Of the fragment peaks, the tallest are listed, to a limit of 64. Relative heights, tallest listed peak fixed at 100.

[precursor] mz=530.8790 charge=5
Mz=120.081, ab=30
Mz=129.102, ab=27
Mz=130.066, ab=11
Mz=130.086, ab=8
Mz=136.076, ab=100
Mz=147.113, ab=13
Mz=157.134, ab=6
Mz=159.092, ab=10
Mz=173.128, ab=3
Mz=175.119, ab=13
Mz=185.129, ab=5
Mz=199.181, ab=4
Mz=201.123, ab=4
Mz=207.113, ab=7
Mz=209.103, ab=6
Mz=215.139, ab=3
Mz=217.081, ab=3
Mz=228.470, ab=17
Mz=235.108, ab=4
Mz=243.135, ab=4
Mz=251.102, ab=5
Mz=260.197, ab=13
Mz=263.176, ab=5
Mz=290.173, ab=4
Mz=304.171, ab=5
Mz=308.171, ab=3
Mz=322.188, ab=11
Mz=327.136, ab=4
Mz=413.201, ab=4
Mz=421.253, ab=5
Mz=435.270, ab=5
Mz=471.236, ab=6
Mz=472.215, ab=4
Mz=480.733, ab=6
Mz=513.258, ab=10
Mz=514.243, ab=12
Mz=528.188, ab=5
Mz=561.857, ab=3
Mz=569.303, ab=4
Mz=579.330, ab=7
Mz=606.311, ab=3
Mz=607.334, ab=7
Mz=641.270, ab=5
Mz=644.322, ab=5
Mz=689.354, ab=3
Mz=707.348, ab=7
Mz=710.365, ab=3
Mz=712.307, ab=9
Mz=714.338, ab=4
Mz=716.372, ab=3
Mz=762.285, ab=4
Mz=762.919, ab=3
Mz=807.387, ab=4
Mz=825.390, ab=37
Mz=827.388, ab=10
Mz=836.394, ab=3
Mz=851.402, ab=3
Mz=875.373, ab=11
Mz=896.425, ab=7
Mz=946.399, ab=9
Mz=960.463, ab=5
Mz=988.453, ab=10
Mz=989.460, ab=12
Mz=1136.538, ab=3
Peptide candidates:
1. LAHVWLDEYKEQYFSLRPDLK (prob. 0.90)
PTMs: none; Molecular formula: C125H184N30O34; Theoretical neutral mass: 2649.3591 Da; Matched intensity: 44%; Cleavages seen: 7 of 20; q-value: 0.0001; Source protein: Polypeptide N-acetylgalactosaminyltransferase 11 (GALNT11, Q8NCW6); Protein positions: 402-422; Measured neutral mass: 2649.359 Da
Ion assignments:
Mz=120.081, ab=30, ann=Imm-F
Mz=129.102, ab=27, ann=y1-H2O
Mz=130.066, ab=11, ann=n/a
Mz=130.086, ab=8, ann=y1-NH3
Mz=136.076, ab=100, ann=Imm-Y
Mz=147.113, ab=13, ann=y1
Mz=157.134, ab=6, ann=a2
Mz=159.092, ab=10, ann=Imm-W
Mz=173.128, ab=3, ann=n/a
Mz=175.119, ab=13, ann=n/a
Mz=185.129, ab=5, ann=b2
Mz=199.181, ab=4, ann=n/a
Mz=201.123, ab=4, ann=n/a
Mz=207.113, ab=7, ann=n/a
Mz=209.103, ab=6, ann=n/a
Mz=215.139, ab=3, ann=n/a
Mz=217.081, ab=3, ann=n/a
Mz=228.470, ab=17, ann=n/a
Mz=235.108, ab=4, ann=n/a
Mz=243.135, ab=4, ann=n/a
Mz=251.102, ab=5, ann=n/a
Mz=260.197, ab=13, ann=y2
Mz=263.176, ab=5, ann=n/a
Mz=290.173, ab=4, ann=n/a
Mz=304.171, ab=5, ann=b5++
Mz=308.171, ab=3, ann=int(AHV)
Mz=322.188, ab=11, ann=b3
Mz=327.136, ab=4, ann=n/a
Mz=413.201, ab=4, ann=n/a
Mz=421.253, ab=5, ann=b4
Mz=435.270, ab=5, ann=n/a
Mz=471.236, ab=6, ann=n/a
Mz=472.215, ab=4, ann=n/a
Mz=480.733, ab=6, ann=n/a
Mz=513.258, ab=10, ann=n/a
Mz=514.243, ab=12, ann=n/a
Mz=528.188, ab=5, ann=n/a
Mz=561.857, ab=3, ann=n/a
Mz=569.303, ab=4, ann=n/a
Mz=579.330, ab=7, ann=n/a
Mz=606.311, ab=3, ann=n/a
Mz=607.334, ab=7, ann=b5
Mz=641.270, ab=5, ann=n/a
Mz=644.322, ab=5, ann=y15+++
Mz=689.354, ab=3, ann=n/a
Mz=707.348, ab=7, ann=n/a
Mz=710.365, ab=3, ann=n/a
Mz=712.307, ab=9, ann=n/a
Mz=714.338, ab=4, ann=n/a
Mz=716.372, ab=3, ann=n/a
Mz=762.285, ab=4, ann=n/a
Mz=762.919, ab=3, ann=n/a
Mz=807.387, ab=4, ann=n/a
Mz=825.390, ab=37, ann=n/a
Mz=827.388, ab=10, ann=n/a
Mz=836.394, ab=3, ann=n/a
Mz=851.402, ab=3, ann=n/a
Mz=875.373, ab=11, ann=n/a
Mz=896.425, ab=7, ann=n/a
Mz=946.399, ab=9, ann=n/a
Mz=960.463, ab=5, ann=n/a
Mz=988.453, ab=10, ann=n/a
Mz=989.460, ab=12, ann=n/a
Mz=1136.538, ab=3, ann=n/a

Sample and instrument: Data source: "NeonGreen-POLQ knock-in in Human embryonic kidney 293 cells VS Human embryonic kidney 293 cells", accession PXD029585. Biological source: Homo sapiens. Conditions of this sample: strain: HEK-293T; material: nuclear extract; extract: mNeonGreen-Trap immunoprecipitation. Protein digestion was performed with trypsin. Mass spectrometer Orbitrap Exploris 480, fragmentation HCD.